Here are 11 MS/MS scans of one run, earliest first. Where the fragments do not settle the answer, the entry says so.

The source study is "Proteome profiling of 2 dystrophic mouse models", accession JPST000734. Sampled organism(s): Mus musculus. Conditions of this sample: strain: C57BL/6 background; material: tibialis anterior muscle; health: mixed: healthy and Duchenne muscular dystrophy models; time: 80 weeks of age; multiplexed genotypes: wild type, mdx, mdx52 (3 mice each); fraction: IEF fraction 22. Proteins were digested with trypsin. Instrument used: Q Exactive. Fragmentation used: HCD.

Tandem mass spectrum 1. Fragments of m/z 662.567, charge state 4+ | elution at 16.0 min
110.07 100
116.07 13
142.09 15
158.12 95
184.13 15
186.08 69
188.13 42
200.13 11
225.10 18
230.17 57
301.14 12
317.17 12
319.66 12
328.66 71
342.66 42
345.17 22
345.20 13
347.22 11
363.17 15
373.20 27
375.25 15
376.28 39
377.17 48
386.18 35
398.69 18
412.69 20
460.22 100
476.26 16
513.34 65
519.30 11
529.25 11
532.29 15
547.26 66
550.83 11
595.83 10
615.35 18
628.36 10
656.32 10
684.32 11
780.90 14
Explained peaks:
- 110.07: imm H
- 460.22: b(2)
- 547.26: b(3)
- 513.34: y(2)
- 230.17: cleaved tag
- 377.17: b(5)-H2O^2+
- 342.66: b(4)^2+
- 376.28: y(1)
- 386.18: b(5)^2+
- 412.69: b(6)-H2O^2+
- 615.35: y(6)^2+
- 225.10: SH internal
- 780.90: y(9)^2+
- 345.20: b(1)
- 529.25: b(3)-H2O
- 684.32: b(4)
- 550.83: y(5)^2+
- 628.36: y(3)
- 656.32: a(4)
Peptide call: [TMT6plex]-DDSHSAEDSEDEK[TMT6plex]DDHK[TMT6plex] selected as M+1 (very strong)
Modifications: a TMT 6/10/11-plex tag on the N-terminus, a TMT 6/10/11-plex tag on K13 and a TMT 6/10/11-plex tag on K17
Order not fixed by the main ion series: A6-D8, S9-D11, K13-D14

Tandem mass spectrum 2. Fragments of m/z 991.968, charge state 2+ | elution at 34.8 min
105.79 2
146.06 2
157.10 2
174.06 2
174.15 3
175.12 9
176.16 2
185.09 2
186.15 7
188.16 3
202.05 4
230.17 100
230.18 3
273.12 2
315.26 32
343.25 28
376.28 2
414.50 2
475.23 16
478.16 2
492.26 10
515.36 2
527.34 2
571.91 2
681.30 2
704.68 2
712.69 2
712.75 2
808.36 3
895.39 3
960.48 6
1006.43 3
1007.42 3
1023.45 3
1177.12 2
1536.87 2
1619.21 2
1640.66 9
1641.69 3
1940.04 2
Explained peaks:
- 230.17: cleaved tag
- 315.26: a(1)
- 343.25: b(1)
- 475.23: y(3)-NH3
- 492.26: y(3)
- 175.12: y(1)
- 1640.66: y(16)
- 960.48: b(8)
- 1023.45: y(9)
- 1007.42: y(9)-NH3 isotope
- 895.39: y(8)
- 1006.43: y(9)-NH3
- 808.36: y(7)
- 185.09: PS internal
- 478.16: SGDW[Dioxidation] internal
- 157.10: PS-CO internal
- 527.34: b(3)
Peptide call: [TMT6plex]-LPSSSSGDQSGSGDW[Dioxidation]VR (weak)

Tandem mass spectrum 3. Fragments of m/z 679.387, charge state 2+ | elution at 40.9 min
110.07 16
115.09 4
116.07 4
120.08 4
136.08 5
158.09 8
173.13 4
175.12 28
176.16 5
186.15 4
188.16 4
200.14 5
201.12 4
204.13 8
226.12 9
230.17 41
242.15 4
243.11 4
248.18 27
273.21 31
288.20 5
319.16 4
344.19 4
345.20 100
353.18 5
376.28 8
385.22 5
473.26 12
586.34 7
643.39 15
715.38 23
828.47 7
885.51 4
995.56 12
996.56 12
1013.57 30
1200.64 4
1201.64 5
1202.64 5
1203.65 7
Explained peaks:
- 345.20: b(1)
- 230.17: cleaved tag
- 1013.57: y(8)
- 175.12: y(1)
- 715.38: b(4)
- 643.39: y(5)
- 996.56: y(8)-H2O isotope
- 473.26: b(2)
- 995.56: y(8)-H2O
- 158.09: y(1)-NH3
- 828.47: b(5)
- 586.34: b(3)
- 288.20: y(2)
- 385.22: y(3)-NH3
- 885.51: y(7)
- 243.11: QN internal
- 242.15: QL internal
Peptide call: [TMT6plex]-N[Deamidated]QLEIQNLR (very strong)
Modifications: a TMT 6/10/11-plex tag on the N-terminus and deamidation on N1
Order not fixed by the main ion series: Q6-N7

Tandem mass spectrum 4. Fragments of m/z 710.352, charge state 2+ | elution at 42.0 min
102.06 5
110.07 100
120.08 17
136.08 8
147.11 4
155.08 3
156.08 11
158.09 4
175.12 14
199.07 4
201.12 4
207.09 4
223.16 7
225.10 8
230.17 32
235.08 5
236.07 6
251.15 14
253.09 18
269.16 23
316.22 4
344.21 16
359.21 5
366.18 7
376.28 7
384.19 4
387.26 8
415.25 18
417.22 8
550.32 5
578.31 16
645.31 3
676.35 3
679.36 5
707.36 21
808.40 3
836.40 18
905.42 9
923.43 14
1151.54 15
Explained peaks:
- 110.07: imm H
- 230.17: cleaved tag
- 269.16: y(2)
- 707.36: b(4)
- 415.25: b(2)
- 836.40: b(5)
- 253.09: DH internal
- 344.21: b(1)
- 578.31: b(3)
- 1151.54: b(8)
- 251.15: y(2)-H2O
- 923.43: b(6)
- 905.42: b(6)-H2O
- 225.10: DH-CO internal
- 136.08: imm Y
- 387.26: a(2)
- 366.18: y(3)-H2O
- 550.32: a(3)
- 679.36: a(4)
- 102.06: imm E
- 316.22: a(1)
- 384.19: y(3)
- 201.12: SL internal
- 808.40: a(5)
Peptide call: [TMT6plex]-NAYEESLDHL (very strong)
Modifications: a TMT 6/10/11-plex tag on the N-terminus
Specificity: one end was not made by the enzyme
Order not fixed by the main ion series: H9-L10

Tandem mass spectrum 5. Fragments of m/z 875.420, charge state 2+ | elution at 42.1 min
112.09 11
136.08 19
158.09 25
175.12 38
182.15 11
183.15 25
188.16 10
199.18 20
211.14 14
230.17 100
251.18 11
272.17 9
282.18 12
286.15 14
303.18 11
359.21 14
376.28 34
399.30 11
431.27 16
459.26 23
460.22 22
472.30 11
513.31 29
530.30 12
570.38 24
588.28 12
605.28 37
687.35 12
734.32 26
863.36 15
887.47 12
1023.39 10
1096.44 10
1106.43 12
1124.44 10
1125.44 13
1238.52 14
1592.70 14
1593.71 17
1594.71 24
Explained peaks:
- 230.17: cleaved tag
- 175.12: y(1)
- 605.28: b(3)
- 513.31: y(5)
- 734.32: b(4)
- 158.09: y(1)-NH3
- 136.08: imm Y
- 863.36: b(5)
- 286.15: y(3)-NH3
- 1125.44: b(7) isotope
- 282.18: PIA internal
- 887.47: y(8)
- 1106.43: b(7)-H2O
- 303.18: y(3)
- 112.09: imm R-NH3
- 1096.44: a(7)
- 1124.44: b(7)
- 1023.39: b(6)
Peptide call: [TMT6plex]-YD[Dehydrated]DEEC[Carbamidomethyl]TLPIAGR (weak) / [TMT6plex]-YDD[Dehydrated]EEC[Carbamidomethyl]TLPIAGR (weak)
These differ only in where the modification sits.

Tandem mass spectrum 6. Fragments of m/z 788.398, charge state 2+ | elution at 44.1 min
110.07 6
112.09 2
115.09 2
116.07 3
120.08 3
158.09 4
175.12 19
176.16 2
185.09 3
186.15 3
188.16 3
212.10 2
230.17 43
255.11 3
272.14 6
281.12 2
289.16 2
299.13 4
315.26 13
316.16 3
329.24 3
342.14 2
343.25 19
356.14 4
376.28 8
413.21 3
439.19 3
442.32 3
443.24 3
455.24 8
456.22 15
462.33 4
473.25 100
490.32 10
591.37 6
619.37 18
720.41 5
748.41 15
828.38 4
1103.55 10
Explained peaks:
- 473.25: y(4)
- 230.17: cleaved tag
- 343.25: b(1)
- 175.12: y(1)
- 619.37: b(3)
- 456.22: y(4)-NH3
- 748.41: b(4)
- 315.26: a(1)
- 490.32: b(2)
- 1103.55: b(7)
- 455.24: y(4)-H2O
- 272.14: y(2)-NH3
- 591.37: a(3)
- 720.41: a(4)
- 158.09: y(1)-NH3
- 462.33: a(2)
- 828.38: y(7)
- 299.13: PSN internal
- 356.14: EEP internal
- 120.08: imm F
- 185.09: PS internal
- 112.09: imm R-NH3
- 289.16: y(2)
- 281.12: PSN-H2O internal
Peptide call: [TMT6plex]-LFEEPE[Methyl]DPSNR (moderate) / [TMT6plex]-LFEEPED[Methyl]PSNR (very weak)
These differ only in where the modification sits.

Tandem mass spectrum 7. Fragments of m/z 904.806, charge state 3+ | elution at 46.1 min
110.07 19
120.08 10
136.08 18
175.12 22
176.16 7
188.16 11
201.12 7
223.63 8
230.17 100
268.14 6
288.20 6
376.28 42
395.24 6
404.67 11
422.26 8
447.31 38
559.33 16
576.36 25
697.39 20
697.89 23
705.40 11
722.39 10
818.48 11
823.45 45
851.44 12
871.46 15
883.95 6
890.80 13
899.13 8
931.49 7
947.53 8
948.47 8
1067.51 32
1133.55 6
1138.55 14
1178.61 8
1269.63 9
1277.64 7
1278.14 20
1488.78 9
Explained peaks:
- 230.17: cleaved tag
- 823.45: y(12)^2+
- 376.28: y(1)
- 447.31: y(2)
- 1067.51: b(6)
- 576.36: y(3)
- 136.08: imm Y
- 559.33: b(2)
- 1138.55: b(7)
- 851.44: b(4)
- 818.48: y(5)
- 705.40: y(4)
- 722.39: b(3)
- 899.13: parent-NH3^3+
- 947.53: y(6)
- 931.49: y(14)^2+
- 1133.55: b(16)^2+
Peptide call: [TMT6plex]-TK[Succinyl]YETDAIQRTEELEEAK[TMT6plex] (strong)
Modifications: a TMT 6/10/11-plex tag on the N-terminus, succinylation on K2 and a TMT 6/10/11-plex tag on K18
Order not fixed by the main ion series: T1-K2, T5-D6, I8-E12

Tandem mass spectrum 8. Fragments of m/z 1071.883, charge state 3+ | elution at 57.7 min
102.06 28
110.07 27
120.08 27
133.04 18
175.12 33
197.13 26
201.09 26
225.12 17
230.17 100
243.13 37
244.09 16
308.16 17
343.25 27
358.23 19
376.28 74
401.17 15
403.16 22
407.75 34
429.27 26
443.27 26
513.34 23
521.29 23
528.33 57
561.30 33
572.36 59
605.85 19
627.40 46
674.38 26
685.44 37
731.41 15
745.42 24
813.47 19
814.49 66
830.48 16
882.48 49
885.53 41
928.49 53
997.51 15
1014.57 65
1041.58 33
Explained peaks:
- 230.17: cleaved tag
- 814.49: b(5)
- 1014.57: b(7)
- 572.36: b(3)
- 882.48: y(8)
- 885.53: b(6)
- 685.44: b(4)
- 175.12: y(1)
- 561.30: y(5)
- 102.06: imm E
- 120.08: imm F
- 110.07: imm H
- 343.25: b(1)
- 674.38: y(6)
- 745.42: y(7)
- 997.51: y(9)
Peptide call: [TMT6plex]-LTQLEAELTAVQDENFNAN[Deamidated]HALSGLER (moderate) / [TMT6plex]-LTQLEAELTAVQDENFNANHALSGLER selected as M+1 (very weak)
Deamidation and a 13C precursor both add about 1 Da.

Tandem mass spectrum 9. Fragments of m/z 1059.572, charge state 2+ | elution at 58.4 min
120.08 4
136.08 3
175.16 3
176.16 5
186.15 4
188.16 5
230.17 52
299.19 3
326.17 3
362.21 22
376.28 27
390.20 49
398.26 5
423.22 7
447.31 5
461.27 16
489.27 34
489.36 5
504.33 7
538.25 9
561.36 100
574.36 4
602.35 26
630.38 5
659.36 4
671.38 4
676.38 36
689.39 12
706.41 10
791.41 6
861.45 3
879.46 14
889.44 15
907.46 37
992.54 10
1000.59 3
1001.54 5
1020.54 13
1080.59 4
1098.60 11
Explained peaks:
- 561.36: y(4)
- 230.17: cleaved tag
- 390.20: b(1)
- 907.46: b(5)
- 676.38: y(5)
- 489.27: b(2)
- 376.28: y(1)
- 602.35: b(3)
- 362.21: a(1)
- 461.27: a(2)
- 889.44: b(5)-H2O
- 879.46: a(5)
- 1020.54: b(6)
- 689.39: b(4)
- 1098.60: y(9)
- 992.54: a(6)
- 538.25: PPLDD internal
- 504.33: y(3)
- 423.22: PPLD internal
- 791.41: y(6)
- 447.31: y(2)
- 1001.54: y(8)
- 1080.59: y(9)-H2O
- 574.36: a(3)
- 659.36: y(5)-NH3
- 671.38: b(4)-H2O
- 326.17: PLD internal
Peptide call: [TMT6plex]-C[Carbamidomethyl]VLSW[Dioxidation]LPPLDDGGAK[TMT6plex] (strong)
Modifications: a TMT 6/10/11-plex tag on the N-terminus, carbamidomethylation on C1, dioxidation on W5 and a TMT 6/10/11-plex tag on K15
Order not fixed by the main ion series: P8-L9

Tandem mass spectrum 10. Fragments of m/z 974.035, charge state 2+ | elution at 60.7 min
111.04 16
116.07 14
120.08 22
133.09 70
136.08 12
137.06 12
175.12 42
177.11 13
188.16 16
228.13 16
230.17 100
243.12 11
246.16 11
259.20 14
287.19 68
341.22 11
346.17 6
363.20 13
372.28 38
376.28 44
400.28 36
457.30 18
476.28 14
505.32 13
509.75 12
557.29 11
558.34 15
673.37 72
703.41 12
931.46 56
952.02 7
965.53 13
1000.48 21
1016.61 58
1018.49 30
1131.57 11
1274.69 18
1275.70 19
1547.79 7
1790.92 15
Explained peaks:
- 230.17: cleaved tag
- 673.37: b(5)
- 287.19: b(1)
- 1016.61: y(9)
- 931.46: b(7)
- 175.12: y(1)
- 372.28: a(2)
- 400.28: b(2)
- 1018.49: b(8)
- 1000.48: b(8)-H2O
- 1275.70: y(11) isotope
- 1274.69: y(11)
- 457.30: b(3)
- 228.13: LN internal
- 558.34: b(4)
- 259.20: a(1)
- 476.28: y(4)
- 363.20: y(3)
- 965.53: parent-NH3^2+
- 703.41: y(6)
- 341.22: ILN internal
- 1131.57: b(9)
- 1547.79: y(14)
- 346.17: y(3)-NH3
Peptide call: [TMT6plex]-GLGTDE[Methyl]DSILNLLTSR (moderate) / [TMT6plex]-GLGTDED[Methyl]SILNLLTSR (very weak)
These differ only in where the modification sits.

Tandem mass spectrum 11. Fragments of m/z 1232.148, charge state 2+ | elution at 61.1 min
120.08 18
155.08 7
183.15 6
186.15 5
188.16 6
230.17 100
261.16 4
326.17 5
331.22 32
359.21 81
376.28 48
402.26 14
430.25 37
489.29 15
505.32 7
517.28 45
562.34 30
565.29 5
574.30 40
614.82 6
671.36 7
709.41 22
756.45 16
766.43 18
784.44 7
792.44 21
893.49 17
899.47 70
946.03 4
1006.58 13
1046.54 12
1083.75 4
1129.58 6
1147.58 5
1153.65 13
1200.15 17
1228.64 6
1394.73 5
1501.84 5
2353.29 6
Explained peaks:
- 230.17: cleaved tag
- 359.21: b(1)
- 899.47: b(7)
- 376.28: y(1)
- 517.28: b(3)
- 574.30: b(4)
- 430.25: b(2)
- 331.22: a(1)
- 562.34: y(3)
- 709.41: y(4)
- 792.44: y(5)-CH4SO
- 120.08: imm F
- 766.43: b(6)-H2O
- 893.49: y(6)-CH4SO
- 1200.15: parent-CH4SO^2+
- 756.45: a(6)
- 489.29: a(3)
- 402.26: a(2)
- 1006.58: y(7)-CH4SO
- 1153.65: y(8)-CH4SO
- 1046.54: b(8)
- 784.44: b(6)
- 505.32: y(2)
- 671.36: b(5)
- 155.08: GP internal
- 1228.64: b(10)-H2O
- 1129.58: b(9)-H2O
- 1147.58: b(9)
- 326.17: PIN[Deamidated] internal
- 261.16: FL internal
Peptide call: [TMT6plex]-EASGPIN[Deamidated]FTVFLTM[Oxidation]FGEK[TMT6plex] (very strong)
Modifications: a TMT 6/10/11-plex tag on the N-terminus, deamidation on N7, oxidation on M14 and a TMT 6/10/11-plex tag on K18
Order not fixed by the main ion series: V10-M14